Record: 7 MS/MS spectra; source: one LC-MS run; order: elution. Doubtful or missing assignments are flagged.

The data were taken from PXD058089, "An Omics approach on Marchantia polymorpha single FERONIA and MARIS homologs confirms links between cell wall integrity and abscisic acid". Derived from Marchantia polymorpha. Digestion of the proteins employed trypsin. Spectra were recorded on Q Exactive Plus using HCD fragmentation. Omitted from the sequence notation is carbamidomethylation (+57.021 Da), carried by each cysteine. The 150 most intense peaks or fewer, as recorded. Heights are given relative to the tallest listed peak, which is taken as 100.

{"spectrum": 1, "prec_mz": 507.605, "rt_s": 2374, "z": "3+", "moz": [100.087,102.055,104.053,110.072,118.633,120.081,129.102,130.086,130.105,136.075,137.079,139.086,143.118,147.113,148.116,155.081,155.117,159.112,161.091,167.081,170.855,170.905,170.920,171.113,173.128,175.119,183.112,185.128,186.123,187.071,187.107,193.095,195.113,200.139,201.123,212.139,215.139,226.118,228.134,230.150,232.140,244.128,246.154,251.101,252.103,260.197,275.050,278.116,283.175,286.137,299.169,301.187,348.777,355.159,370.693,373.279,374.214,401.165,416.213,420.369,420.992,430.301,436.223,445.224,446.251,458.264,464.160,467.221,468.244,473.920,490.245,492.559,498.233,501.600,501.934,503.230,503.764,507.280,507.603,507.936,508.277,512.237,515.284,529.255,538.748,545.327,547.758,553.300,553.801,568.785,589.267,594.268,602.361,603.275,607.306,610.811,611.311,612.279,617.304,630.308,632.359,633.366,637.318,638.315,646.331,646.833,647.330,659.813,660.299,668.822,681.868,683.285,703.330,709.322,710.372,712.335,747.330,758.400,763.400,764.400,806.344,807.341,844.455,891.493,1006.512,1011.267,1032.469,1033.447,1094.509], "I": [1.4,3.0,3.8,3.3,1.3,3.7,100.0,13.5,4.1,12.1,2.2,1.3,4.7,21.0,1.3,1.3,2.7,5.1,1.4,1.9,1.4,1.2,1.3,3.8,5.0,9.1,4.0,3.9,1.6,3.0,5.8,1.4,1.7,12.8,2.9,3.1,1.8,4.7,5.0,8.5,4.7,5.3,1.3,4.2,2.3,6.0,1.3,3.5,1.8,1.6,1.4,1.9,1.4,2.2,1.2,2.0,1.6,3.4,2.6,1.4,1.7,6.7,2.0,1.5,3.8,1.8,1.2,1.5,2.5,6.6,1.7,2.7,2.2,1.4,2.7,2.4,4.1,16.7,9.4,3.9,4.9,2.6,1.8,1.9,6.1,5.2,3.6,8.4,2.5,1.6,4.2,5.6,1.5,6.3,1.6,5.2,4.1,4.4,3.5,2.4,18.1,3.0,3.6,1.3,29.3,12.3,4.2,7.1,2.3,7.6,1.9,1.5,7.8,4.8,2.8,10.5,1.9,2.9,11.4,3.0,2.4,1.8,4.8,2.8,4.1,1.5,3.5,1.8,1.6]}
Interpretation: KTDAVMLATAEDKK
Chance of being right: 80%
Also possible: KTADVMLATAEDKK (confidence 5%)
The order of two neighbouring residues is in doubt.
Labelled peaks, assuming the first: [(102.055, "immonium E"), (104.053, "immonium M"), (129.102, "y1-18"), (130.086, "y1-17"), (130.105, "y1-18+i"), (147.113, "y1"), (148.116, "y1+i"), (187.107, "y3-17(2+)"), (212.139, "b2-18"), (226.118, "int(ATA-18)"), (230.150, "b2"), (244.128, "int(ATA)"), (286.137, "int(DAV)"), (416.213, "b4"), (501.600, "precursor-18(3+)"), (501.934, "precursor-17(3+)"), (503.764, "y9(2+)"), (507.603, "precursor(3+)"), (507.936, "precursor(3+)+i"), (515.284, "b5"), (553.300, "y10(2+)"), (553.801, "y10(2+)+i"), (637.318, "y12-18(2+)"), (646.331, "b6"), (647.330, "b6+i"), (1006.512, "y9")]

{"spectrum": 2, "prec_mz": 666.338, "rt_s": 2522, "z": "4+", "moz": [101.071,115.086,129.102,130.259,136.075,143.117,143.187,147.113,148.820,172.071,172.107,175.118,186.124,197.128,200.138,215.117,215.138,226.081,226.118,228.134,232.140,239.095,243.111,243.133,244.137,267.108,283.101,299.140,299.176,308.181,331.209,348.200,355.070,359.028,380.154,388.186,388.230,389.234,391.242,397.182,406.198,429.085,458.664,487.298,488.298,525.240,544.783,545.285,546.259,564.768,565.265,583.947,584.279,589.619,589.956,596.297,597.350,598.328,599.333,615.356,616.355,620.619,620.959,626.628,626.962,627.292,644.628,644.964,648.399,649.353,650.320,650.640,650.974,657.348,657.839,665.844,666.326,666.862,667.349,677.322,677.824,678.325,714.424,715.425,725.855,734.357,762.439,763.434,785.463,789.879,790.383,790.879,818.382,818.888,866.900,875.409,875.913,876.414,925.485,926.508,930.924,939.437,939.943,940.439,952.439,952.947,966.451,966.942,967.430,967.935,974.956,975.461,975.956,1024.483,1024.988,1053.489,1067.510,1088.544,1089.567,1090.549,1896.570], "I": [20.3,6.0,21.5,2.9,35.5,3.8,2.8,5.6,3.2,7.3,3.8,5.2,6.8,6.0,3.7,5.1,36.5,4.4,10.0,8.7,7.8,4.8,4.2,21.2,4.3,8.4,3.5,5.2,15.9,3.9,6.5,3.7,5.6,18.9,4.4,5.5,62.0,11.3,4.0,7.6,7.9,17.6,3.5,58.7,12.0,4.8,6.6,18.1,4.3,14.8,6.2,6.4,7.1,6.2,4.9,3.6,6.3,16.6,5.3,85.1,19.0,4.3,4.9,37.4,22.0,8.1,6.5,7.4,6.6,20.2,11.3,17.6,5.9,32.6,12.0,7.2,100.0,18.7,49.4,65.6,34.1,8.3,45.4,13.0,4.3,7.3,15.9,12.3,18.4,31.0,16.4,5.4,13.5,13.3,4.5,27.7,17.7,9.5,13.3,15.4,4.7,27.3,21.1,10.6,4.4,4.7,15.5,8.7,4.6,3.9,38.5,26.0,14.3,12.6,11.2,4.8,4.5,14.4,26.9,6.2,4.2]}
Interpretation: GKDEQEEGVRPQPQGNQAVQVGVGR
Chance of being right: 99%
Matched intensity: 56%
Labelled peaks: [(101.071, "immonium Q"), (172.071, "int(GN)"), (175.118, "y1"), (186.124, "b2"), (200.138, "int(VQ-28)"), (226.118, "int(PQ)"), (228.134, "int(VQ)"), (232.140, "y2"), (243.111, "int(NQ)"), (308.181, "y6(2+)"), (331.209, "y3"), (388.230, "y4"), (389.234, "y4+i"), (397.182, "int(PQGN)"), (487.298, "y5"), (488.298, "y5+i"), (525.240, "int(PQGNQ)"), (564.768, "b10(2+)"), (565.265, "b10(2+)+i"), (583.947, "b16(3+)"), (584.279, "b16(3+)+i"), (598.328, "y6-17"), (599.333, "y6-17+i"), (615.356, "y6"), (616.355, "y6+i"), (626.628, "b17(3+)"), (626.962, "b17(3+)+i"), (627.292, "b17(3+)+2i"), (677.322, "b12(2+)"), (677.824, "b12(2+)+i"), (678.325, "b12(2+)+2i"), (714.424, "y7"), (715.425, "y7+i"), (725.855, "b13(2+)"), (785.463, "y8"), (789.879, "b14(2+)"), (790.383, "b14(2+)+i"), (790.879, "b14(2+)+2i"), (818.382, "b15(2+)"), (818.888, "b15(2+)+i"), (866.900, "b16-17(2+)"), (875.409, "b16(2+)"), (875.913, "b16(2+)+i"), (876.414, "b16(2+)+2i"), (930.924, "b17-17(2+)"), (939.437, "b17(2+)"), (939.943, "b17(2+)+i"), (940.439, "b17(2+)+2i"), (966.451, "b18-17(2+)"), (974.956, "b18(2+)"), (975.461, "b18(2+)+i"), (975.956, "b18(2+)+2i"), (1024.483, "b19(2+)"), (1024.988, "b19(2+)+i")]

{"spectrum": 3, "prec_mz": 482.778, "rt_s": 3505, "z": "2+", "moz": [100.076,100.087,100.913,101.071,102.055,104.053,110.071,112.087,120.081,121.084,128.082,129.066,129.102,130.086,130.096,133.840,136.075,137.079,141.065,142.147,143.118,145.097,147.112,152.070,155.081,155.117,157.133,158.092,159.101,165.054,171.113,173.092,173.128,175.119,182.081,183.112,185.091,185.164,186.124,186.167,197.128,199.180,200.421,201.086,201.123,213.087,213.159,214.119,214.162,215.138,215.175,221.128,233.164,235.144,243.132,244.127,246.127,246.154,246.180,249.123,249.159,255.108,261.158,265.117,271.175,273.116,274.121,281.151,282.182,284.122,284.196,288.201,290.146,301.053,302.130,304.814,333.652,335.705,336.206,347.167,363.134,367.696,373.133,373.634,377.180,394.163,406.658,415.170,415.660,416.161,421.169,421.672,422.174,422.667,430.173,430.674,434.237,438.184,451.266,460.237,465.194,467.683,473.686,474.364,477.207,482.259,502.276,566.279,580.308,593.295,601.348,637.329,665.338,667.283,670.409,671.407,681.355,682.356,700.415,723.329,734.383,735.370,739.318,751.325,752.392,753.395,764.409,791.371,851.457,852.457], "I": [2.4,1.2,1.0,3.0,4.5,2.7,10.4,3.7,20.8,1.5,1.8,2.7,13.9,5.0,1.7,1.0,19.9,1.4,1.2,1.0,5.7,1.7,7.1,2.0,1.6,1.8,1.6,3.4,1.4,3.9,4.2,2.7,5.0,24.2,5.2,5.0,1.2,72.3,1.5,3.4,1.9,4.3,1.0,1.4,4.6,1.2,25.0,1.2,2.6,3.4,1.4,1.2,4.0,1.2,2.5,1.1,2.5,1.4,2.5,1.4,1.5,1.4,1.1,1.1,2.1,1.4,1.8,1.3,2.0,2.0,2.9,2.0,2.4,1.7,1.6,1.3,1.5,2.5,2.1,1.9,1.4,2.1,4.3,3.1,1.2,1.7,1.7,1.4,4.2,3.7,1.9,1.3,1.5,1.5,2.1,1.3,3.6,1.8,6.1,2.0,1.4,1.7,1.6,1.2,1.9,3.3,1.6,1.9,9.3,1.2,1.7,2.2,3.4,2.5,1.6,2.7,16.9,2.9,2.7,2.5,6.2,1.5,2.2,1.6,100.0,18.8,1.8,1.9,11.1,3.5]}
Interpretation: LVATEYLR
Chance of being right: 99%
Matched intensity: 60%
Labelled peaks: [(102.055, "immonium E"), (112.087, "immonium R-17"), (136.075, "immonium Y"), (137.079, "immonium Y+i"), (143.118, "int(VA-28)"), (145.097, "int(AT-28)"), (155.081, "int(AT-18)"), (158.092, "y1-17"), (171.113, "int(VA)"), (173.092, "int(AT)"), (175.119, "y1"), (185.164, "a2"), (186.167, "a2+i"), (213.159, "b2"), (214.162, "b2+i"), (271.175, "y2-17"), (284.196, "b3"), (288.201, "y2"), (367.696, "y6-18(2+)"), (394.163, "int(TEY)"), (434.237, "y3-17"), (451.266, "y3"), (465.194, "int(ATEY)"), (580.308, "y4"), (681.355, "y5"), (682.356, "y5+i"), (734.383, "y6-18"), (735.370, "y6-17"), (752.392, "y6"), (753.395, "y6+i"), (851.457, "y7"), (852.457, "y7+i")]

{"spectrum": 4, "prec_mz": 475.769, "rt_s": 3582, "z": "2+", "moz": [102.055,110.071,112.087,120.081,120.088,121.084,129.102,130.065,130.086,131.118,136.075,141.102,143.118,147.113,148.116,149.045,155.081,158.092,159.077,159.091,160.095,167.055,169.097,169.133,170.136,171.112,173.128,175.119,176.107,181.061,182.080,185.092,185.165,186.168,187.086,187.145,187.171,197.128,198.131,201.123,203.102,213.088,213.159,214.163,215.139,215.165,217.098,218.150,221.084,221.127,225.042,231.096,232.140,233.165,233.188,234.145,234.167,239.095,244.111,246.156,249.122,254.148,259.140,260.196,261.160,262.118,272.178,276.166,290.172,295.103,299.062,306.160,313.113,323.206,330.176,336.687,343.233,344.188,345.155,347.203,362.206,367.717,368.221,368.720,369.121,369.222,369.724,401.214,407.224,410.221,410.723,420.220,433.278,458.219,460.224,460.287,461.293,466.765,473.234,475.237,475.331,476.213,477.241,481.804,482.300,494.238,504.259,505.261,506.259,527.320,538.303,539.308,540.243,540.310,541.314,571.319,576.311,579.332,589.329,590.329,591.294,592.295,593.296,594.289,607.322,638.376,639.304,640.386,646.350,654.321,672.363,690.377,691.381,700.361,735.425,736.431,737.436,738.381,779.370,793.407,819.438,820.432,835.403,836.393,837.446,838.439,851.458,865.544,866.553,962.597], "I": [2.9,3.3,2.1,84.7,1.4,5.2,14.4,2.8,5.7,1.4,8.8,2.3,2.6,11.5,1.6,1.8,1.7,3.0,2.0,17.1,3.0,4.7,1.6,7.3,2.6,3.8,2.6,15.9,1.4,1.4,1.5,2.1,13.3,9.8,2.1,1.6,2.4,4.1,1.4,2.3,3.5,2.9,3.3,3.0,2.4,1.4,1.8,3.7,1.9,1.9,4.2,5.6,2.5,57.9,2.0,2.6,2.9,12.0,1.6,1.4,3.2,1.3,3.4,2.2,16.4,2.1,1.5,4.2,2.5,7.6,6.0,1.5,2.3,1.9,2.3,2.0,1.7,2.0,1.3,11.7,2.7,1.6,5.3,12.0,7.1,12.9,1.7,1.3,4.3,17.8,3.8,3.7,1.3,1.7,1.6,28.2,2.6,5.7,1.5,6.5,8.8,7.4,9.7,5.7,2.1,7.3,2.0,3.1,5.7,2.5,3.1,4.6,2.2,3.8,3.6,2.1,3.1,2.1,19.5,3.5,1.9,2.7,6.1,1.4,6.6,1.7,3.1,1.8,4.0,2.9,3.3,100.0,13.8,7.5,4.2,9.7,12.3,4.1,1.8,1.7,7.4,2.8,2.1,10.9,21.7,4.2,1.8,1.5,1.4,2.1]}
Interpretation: LFTELATR
Chance of being right: 99%
Matched intensity: 50%
Labelled peaks: [(102.055, "immonium E"), (112.087, "immonium R-17"), (120.081, "immonium F"), (121.084, "immonium F+i"), (158.092, "y1-17"), (175.119, "y1"), (203.102, "int(TE-28)"), (213.088, "int(TE-18)"), (221.127, "int(FT-28)"), (231.096, "int(TE)"), (233.165, "a2"), (234.167, "a2+i"), (249.122, "int(FT)"), (259.140, "y2-17"), (261.160, "b2"), (276.166, "y2"), (330.176, "y3-17"), (336.687, "y6-18(2+)"), (347.203, "y3"), (362.206, "b3"), (410.221, "y7-18(2+)"), (410.723, "y7-18(2+)+i"), (460.287, "y4"), (461.293, "y4+i"), (466.765, "precursor-18(2+)"), (473.234, "b4-18"), (571.319, "y5-18"), (589.329, "y5"), (590.329, "y5+i"), (672.363, "y6-18"), (690.377, "y6"), (691.381, "y6+i"), (819.438, "y7-18"), (837.446, "y7")]

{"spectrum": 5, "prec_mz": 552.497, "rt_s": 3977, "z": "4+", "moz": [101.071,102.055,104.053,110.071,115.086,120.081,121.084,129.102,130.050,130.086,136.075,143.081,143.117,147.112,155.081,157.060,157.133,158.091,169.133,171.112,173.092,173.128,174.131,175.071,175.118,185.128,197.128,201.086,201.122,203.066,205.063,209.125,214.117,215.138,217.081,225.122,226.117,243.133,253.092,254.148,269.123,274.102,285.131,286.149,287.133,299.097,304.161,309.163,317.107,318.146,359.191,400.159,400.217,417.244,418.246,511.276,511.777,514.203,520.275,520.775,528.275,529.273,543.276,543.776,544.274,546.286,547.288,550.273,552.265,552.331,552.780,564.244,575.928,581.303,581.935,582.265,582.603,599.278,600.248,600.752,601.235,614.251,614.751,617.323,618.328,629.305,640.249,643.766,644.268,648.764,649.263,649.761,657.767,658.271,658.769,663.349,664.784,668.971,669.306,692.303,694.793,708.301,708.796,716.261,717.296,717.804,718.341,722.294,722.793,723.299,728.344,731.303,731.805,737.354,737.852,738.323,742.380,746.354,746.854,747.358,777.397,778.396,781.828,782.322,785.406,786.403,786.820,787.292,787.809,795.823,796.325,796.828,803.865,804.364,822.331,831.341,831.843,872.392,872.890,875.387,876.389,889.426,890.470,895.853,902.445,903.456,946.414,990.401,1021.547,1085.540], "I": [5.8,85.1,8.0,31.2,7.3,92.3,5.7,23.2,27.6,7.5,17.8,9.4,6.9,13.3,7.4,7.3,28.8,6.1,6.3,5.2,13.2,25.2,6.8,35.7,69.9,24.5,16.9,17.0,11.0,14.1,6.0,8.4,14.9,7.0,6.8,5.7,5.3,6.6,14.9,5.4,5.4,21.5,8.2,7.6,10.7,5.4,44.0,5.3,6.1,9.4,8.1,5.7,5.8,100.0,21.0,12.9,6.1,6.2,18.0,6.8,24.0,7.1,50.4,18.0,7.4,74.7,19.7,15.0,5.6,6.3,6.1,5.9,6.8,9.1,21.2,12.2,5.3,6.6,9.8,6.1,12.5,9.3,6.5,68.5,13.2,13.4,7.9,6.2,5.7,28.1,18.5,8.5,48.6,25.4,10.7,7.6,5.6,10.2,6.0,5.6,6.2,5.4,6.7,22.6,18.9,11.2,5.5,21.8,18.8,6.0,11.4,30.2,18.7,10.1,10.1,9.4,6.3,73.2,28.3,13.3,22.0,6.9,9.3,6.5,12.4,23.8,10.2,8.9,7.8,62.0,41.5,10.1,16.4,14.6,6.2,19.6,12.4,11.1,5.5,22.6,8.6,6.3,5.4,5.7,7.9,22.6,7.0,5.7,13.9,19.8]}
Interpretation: DSNFHDPERESFEAELER
Chance of being right: 99%
Matched intensity: 58%
Labelled peaks: [(102.055, "immonium E"), (110.071, "immonium H"), (120.081, "immonium F"), (121.084, "immonium F+i"), (158.091, "y1-17"), (173.092, "int(EA-28)"), (175.071, "a2"), (175.118, "y1"), (201.086, "int(EA)"), (203.066, "b2"), (209.125, "y3(2+)"), (215.138, "int(EL-28)"), (217.081, "int(ES)"), (225.122, "int(EL-18)"), (243.133, "int(EL)"), (253.092, "int(HD)"), (285.131, "int(FH)"), (286.149, "y2-18"), (287.133, "y2-17"), (299.097, "b3-18"), (304.161, "y2"), (309.163, "y5(2+)"), (317.107, "b3"), (400.159, "int(FHD)"), (400.217, "y3-17"), (417.244, "y3"), (418.246, "y3+i"), (514.203, "int(NFHD)"), (528.275, "y4-18"), (546.286, "y4"), (547.288, "y4+i"), (581.935, "y14(3+)"), (582.265, "y14(3+)+i"), (582.603, "y14(3+)+2i"), (599.278, "int(PERES)"), (601.235, "b5"), (614.251, "b10(2+)"), (614.751, "b10(2+)+i"), (617.323, "y5"), (618.328, "y5+i"), (648.764, "b11-18(2+)"), (649.263, "b11-18(2+)+i"), (649.761, "b11-18(2+)+2i"), (657.767, "b11(2+)"), (658.271, "b11(2+)+i"), (658.769, "b11(2+)+2i"), (668.971, "y16(3+)"), (669.306, "y16(3+)+i"), (716.261, "b6"), (722.294, "b12-18(2+)"), (722.793, "b12-18(2+)+i"), (723.299, "b12-18(2+)+2i"), (731.303, "b12(2+)"), (731.805, "b12(2+)+i"), (737.354, "y12-18(2+)"), (737.852, "y12-18(2+)+i"), (786.820, "b13-18(2+)"), (795.823, "b13(2+)"), (796.325, "b13(2+)+i"), (796.828, "b13(2+)+2i"), (803.865, "y13(2+)"), (804.364, "y13(2+)+i"), (822.331, "b14-18(2+)"), (831.341, "b14(2+)"), (831.843, "b14(2+)+i"), (872.392, "y14(2+)"), (872.890, "y14(2+)+i")]

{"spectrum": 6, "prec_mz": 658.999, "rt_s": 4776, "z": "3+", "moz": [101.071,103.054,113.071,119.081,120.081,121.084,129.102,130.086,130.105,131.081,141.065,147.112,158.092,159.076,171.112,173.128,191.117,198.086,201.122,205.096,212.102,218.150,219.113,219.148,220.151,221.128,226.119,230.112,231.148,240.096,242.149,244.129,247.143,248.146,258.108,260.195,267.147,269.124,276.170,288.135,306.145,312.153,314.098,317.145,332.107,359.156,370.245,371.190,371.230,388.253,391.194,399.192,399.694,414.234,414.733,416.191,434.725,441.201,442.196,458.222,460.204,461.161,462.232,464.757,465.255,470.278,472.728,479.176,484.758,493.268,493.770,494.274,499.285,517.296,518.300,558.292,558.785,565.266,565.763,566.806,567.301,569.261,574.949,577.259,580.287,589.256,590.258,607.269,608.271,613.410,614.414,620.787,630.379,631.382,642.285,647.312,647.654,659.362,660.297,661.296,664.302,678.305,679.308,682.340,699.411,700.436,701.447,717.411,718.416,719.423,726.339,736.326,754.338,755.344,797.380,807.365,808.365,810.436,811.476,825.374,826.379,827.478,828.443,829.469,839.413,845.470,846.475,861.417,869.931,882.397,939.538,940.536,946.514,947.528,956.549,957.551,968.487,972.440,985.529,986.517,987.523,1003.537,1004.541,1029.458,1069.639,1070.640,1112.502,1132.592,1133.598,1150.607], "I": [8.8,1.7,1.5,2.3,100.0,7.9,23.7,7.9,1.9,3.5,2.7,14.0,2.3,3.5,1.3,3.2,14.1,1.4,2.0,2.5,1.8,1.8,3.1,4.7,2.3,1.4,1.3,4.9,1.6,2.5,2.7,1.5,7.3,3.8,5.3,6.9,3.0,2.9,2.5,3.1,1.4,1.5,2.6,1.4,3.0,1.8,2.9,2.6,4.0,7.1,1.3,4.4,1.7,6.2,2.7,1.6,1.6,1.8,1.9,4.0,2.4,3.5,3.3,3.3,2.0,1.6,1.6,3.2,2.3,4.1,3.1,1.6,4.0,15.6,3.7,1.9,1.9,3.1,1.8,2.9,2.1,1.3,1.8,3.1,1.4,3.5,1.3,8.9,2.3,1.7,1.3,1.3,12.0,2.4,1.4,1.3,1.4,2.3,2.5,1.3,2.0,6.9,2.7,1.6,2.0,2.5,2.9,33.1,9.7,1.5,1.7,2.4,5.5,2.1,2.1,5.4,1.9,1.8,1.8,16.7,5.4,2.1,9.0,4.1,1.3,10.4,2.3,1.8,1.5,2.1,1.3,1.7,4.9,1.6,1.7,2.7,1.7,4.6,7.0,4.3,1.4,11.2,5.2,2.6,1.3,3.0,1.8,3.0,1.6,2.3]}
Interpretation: AFKDDTFFGTQSIEQIK
Chance of being right: 99%
Matched intensity: 76%
Labelled peaks: [(101.071, "immonium Q"), (120.081, "immonium F"), (121.084, "immonium F+i"), (129.102, "y1-18"), (130.086, "y1-17"), (130.105, "y1-18+i"), (131.081, "int(GT-28)"), (141.065, "int(GT-18)"), (147.112, "y1"), (159.076, "int(GT)"), (173.128, "int(SI-28)"), (191.117, "a2"), (201.122, "int(SI)"), (205.096, "int(FG)"), (212.102, "int(TQ-18)"), (219.113, "b2"), (230.112, "int(TQ)"), (240.096, "int(EQ-18)"), (242.149, "int(QI)"), (244.129, "int(KD)"), (258.108, "int(EQ)"), (260.195, "y2"), (276.170, "int(FK)"), (288.135, "int(FGT-18)"), (306.145, "int(FGT)"), (314.098, "int(DDT-18)"), (317.145, "int(TQS)"), (332.107, "int(DDT)"), (359.156, "int(KDD)"), (370.245, "y3-18"), (371.190, "int(IEQ)"), (371.230, "y3-17"), (388.253, "y3"), (391.194, "int(FKD)"), (414.234, "y7-18(2+)"), (414.733, "y7-18(2+)+i"), (458.222, "int(QSIE)"), (460.204, "int(KDDT)"), (462.232, "b4"), (464.757, "y8-18(2+)"), (465.255, "y8-18(2+)+i"), (479.176, "int(DDTF)"), (493.268, "y9-18(2+)"), (493.770, "y9-18(2+)+i"), (494.274, "y9-18(2+)+2i"), (499.285, "y4-18"), (517.296, "y4"), (518.300, "y4+i"), (566.806, "y10-18(2+)"), (577.259, "b5"), (620.787, "b11-18(2+)"), (630.379, "y5"), (631.382, "y5+i"), (664.302, "b12-18(2+)"), (678.305, "b6"), (679.308, "b6+i"), (717.411, "y6"), (718.416, "y6+i"), (719.423, "y6+2i"), (797.380, "a7"), (807.365, "b7-18"), (808.365, "b7-18+i"), (825.374, "b7"), (826.379, "b7+i"), (828.443, "y7-17"), (845.470, "y7"), (846.475, "y7+i"), (869.931, "y15-18(2+)"), (946.514, "y8"), (972.440, "b8"), (985.529, "y9-18"), (986.517, "y9-17"), (987.523, "y9-17+i"), (1003.537, "y9"), (1004.541, "y9+i"), (1029.458, "b9"), (1112.502, "b10-18"), (1132.592, "y10-18"), (1133.598, "y10-18+i"), (1150.607, "y10")]

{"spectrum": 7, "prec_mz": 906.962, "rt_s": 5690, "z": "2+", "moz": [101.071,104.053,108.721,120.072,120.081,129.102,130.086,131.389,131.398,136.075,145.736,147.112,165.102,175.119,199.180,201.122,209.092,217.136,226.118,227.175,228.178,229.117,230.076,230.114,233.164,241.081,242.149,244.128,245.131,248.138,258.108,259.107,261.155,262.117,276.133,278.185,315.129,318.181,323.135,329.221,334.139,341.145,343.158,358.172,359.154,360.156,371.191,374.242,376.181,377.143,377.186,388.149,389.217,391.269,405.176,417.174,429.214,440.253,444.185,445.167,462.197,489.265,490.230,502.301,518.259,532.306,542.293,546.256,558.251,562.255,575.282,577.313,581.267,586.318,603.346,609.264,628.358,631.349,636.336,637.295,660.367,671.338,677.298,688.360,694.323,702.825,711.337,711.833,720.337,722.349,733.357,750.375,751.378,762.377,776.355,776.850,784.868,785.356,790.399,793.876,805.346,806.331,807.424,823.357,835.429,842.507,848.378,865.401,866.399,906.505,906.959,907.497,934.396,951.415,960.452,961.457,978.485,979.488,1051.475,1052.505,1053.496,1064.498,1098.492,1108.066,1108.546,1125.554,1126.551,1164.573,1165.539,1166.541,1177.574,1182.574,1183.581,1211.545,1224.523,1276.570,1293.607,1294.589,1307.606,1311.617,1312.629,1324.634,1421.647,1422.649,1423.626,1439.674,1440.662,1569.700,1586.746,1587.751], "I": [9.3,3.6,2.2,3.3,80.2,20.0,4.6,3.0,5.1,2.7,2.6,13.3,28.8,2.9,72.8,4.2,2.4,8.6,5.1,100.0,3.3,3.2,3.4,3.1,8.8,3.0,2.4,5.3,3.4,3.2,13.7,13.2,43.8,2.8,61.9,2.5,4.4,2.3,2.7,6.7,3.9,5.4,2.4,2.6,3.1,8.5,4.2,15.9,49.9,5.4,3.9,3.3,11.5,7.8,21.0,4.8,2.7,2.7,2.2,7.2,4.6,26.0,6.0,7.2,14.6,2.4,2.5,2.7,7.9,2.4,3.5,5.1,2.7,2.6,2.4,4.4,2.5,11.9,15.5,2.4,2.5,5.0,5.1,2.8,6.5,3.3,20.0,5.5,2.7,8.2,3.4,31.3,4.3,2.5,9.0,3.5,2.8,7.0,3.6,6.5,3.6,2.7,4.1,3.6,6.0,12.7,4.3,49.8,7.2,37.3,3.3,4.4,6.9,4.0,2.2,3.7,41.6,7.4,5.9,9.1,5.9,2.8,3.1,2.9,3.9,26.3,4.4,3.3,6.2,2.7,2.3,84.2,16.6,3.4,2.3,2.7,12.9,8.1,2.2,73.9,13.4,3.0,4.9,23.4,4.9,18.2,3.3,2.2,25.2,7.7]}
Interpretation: ILFQEGFIDNFIDNK
Chance of being right: 99%
Matched intensity: 75%
Labelled peaks: [(101.071, "immonium Q"), (120.081, "immonium F"), (129.102, "y1-18"), (130.086, "y1-17"), (147.112, "y1"), (199.180, "a2"), (201.122, "int(ID-28)"), (227.175, "b2"), (228.178, "b2+i"), (229.117, "int(ID)"), (230.076, "int(DN)"), (230.114, "int(QE-28)"), (244.128, "y2-17"), (248.138, "int(FQ-28)"), (258.108, "int(QE)"), (261.155, "y2"), (262.117, "int(NF)"), (276.133, "int(FQ)"), (315.129, "int(QEG)"), (318.181, "int(GFI)"), (334.139, "int(EGF)"), (343.158, "int(IDN)"), (358.172, "y3-18"), (359.154, "y3-17"), (374.242, "b3"), (376.181, "y3"), (377.143, "int(DNF)"), (377.186, "y3+i"), (389.217, "int(LFQ)"), (405.176, "int(FQE)"), (462.197, "int(FQEG)"), (489.265, "y4"), (490.230, "int(FIDN)"), (502.301, "b4"), (518.259, "int(LFQE)"), (603.346, "a5"), (631.349, "b5"), (636.336, "y5"), (660.367, "a6"), (671.338, "b6-17"), (688.360, "b6"), (711.337, "y12-18(2+)"), (711.833, "y12-18(2+)+i"), (720.337, "y12(2+)"), (750.375, "y6"), (751.378, "y6+i"), (784.868, "y13-18(2+)"), (785.356, "y13-17(2+)"), (793.876, "y13(2+)"), (835.429, "b7"), (848.378, "y7-17"), (865.401, "y7"), (866.399, "y7+i"), (906.959, "precursor(2+)"), (961.457, "y8-17"), (978.485, "y8"), (979.488, "y8+i"), (1125.554, "y9"), (1126.551, "y9+i"), (1164.573, "y10-18"), (1165.539, "y10-17"), (1166.541, "y10-17+i"), (1177.574, "b10"), (1182.574, "y10"), (1183.581, "y10+i"), (1293.607, "y11-18"), (1294.589, "y11-17"), (1311.617, "y11"), (1312.629, "y11+i"), (1422.649, "y12-17"), (1439.674, "y12"), (1586.746, "y13"), (1587.751, "y13+i")]